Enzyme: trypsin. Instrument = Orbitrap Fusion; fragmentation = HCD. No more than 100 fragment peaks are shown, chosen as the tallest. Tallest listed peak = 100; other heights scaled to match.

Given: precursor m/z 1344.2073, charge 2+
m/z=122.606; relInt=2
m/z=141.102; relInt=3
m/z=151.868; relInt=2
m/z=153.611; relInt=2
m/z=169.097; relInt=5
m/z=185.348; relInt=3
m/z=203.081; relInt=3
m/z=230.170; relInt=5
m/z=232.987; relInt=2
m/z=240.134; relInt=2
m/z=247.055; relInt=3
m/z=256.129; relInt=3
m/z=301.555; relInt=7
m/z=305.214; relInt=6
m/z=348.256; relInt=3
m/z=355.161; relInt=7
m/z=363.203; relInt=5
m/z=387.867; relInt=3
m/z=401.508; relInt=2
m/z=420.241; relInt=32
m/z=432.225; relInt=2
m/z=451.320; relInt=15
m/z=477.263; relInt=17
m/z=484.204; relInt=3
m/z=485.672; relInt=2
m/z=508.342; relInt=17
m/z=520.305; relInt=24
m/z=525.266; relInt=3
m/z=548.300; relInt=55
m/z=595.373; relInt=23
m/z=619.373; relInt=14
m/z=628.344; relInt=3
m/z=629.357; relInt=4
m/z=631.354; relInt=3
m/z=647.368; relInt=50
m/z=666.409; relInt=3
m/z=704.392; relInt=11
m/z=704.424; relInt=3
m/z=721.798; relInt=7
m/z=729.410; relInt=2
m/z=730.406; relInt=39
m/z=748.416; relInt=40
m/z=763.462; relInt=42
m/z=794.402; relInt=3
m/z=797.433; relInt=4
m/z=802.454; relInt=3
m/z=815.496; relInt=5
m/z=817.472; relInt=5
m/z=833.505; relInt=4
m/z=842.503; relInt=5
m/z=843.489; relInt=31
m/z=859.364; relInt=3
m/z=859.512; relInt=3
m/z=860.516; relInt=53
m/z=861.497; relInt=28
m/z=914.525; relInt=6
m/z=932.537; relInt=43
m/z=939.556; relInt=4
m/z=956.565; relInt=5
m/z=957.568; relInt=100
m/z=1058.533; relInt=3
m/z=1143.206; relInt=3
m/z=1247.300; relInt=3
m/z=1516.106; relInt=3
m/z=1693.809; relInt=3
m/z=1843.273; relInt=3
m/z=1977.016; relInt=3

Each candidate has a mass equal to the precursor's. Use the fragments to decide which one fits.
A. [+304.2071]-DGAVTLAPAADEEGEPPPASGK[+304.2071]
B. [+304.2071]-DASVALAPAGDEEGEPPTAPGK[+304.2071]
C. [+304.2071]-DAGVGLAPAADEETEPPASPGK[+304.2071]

A

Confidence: near certain
Assignments:
141.102,AP-CO internal
169.097,AP internal
240.134,APA internal
256.129,PAS internal
305.214,whole tag
355.161,PAAD internal
363.203,PPPA internal
420.241,b1
451.320,y1
477.263,b2
484.204,PAADE internal
508.342,y2
520.305,a3
548.300,b3
595.373,y3
619.373,a4
629.357,b4-H2O
647.368,b4
666.409,y4
730.406,b5-H2O
748.416,b5
763.462,y5
794.402,y13²⁺
833.505,a6
842.503,y6-H2O
843.489,b6-H2O
860.516,y6
861.497,b6
914.525,b7-H2O
932.537,b7
939.556,y7-H2O
957.568,y7